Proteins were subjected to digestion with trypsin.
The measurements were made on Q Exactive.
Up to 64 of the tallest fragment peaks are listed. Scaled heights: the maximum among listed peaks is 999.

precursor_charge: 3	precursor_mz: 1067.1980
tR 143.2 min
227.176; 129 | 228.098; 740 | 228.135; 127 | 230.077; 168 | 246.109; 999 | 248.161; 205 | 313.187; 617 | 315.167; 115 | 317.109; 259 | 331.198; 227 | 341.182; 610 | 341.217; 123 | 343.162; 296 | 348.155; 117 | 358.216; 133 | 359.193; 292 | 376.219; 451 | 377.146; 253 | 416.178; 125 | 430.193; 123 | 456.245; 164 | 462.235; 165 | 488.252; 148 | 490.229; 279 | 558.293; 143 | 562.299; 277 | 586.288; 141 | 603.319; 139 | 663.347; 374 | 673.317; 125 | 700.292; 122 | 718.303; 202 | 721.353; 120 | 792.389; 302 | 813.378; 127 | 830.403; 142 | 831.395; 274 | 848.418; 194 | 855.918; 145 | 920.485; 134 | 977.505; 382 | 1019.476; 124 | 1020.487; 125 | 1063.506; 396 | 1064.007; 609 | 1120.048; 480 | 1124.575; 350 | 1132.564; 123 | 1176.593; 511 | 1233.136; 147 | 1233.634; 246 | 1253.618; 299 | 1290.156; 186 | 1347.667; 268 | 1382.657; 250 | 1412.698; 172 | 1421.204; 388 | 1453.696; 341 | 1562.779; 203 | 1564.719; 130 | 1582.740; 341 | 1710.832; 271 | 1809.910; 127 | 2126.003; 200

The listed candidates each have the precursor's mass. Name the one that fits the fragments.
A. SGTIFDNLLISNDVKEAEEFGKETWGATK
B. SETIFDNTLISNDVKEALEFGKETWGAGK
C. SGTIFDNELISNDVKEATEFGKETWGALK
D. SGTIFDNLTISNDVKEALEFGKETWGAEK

The answer is A. For the b and y ions, the match counts are 27 for A, 0 for B, 6 for C and 8 for D.

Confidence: 99%
Ion assignments: {"248.16": "y(2)", "376.22": "y(4)", "562.30": "y(5)", "663.35": "y(6)", "792.39": "y(7)", "920.49": "y(8)", "977.51": "y(9)", "1124.58": "y(10)", "1253.62": "y(11)", "1382.66": "y(12)", "1453.70": "y(13)", "1582.74": "y(14)", "1710.83": "y(15)", "855.92": "y(15)²⁺", "1809.91": "y(16)", "2126.00": "y(19)", "1063.51": "y(19)²⁺", "1120.05": "y(20)²⁺", "1176.59": "y(21)²⁺", "1233.14": "y(22)²⁺", "1290.16": "y(23)²⁺", "1347.67": "y(24)²⁺", "1421.20": "y(25)²⁺", "246.11": "b(3)", "359.19": "b(4)", "848.42": "b(8)", "1412.70": "b(25)²⁺", "1564.72": "y(14)-H2O", "228.10": "b(3)-H2O", "341.18": "b(4)-H2O", "488.25": "b(5)-H2O", "718.30": "b(7)-NH3", "830.40": "b(8)-H2O", "831.40": "b(8)-NH3", "331.20": "a(4)", "227.18": "internal-LL", "228.14": "internal-NL", "230.08": "internal-DN", "315.17": "internal-ISN", "317.11": "internal-SND", "341.22": "internal-NLL", "343.16": "internal-DNL", "377.15": "internal-FDN", "416.18": "internal-SNDV", "430.19": "internal-ISND", "456.25": "internal-DNLL", "462.24": "internal-EFGK", "490.23": "internal-IFDN", "1064.01": "y(19)²⁺ isotope", "1233.63": "y(22)²⁺ isotope"}